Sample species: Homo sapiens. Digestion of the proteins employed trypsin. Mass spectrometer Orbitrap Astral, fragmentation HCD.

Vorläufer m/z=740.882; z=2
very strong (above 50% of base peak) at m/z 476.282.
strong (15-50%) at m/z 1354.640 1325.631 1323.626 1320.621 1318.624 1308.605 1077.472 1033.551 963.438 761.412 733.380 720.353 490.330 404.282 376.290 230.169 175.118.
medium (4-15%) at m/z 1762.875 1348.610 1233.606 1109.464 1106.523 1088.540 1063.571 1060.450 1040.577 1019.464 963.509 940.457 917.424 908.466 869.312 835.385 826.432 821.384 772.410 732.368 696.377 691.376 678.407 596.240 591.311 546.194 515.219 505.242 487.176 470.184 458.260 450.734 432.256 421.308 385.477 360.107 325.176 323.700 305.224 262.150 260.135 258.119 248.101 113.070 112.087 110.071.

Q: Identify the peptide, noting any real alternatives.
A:
- [TMTpro]-VNGADEDTISR: 0.99

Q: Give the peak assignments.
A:
112.09	Imm-R-17
175.12	y1
262.15	y2
376.29	a1
404.28	b1
476.28	y4
490.33	a2
591.31	y5
720.35	y6
732.37	parent-17^2+
761.41	b5
835.39	y7
963.44	y9
1060.45	y10-17
1077.47	y10
1106.52	b8

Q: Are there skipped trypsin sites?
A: No.

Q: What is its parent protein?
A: Mitogen-activated protein kinase kinase kinase 5 (MAP3K5, Q99683), residues 1319 to 1329.

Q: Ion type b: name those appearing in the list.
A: b1, b5 and b8.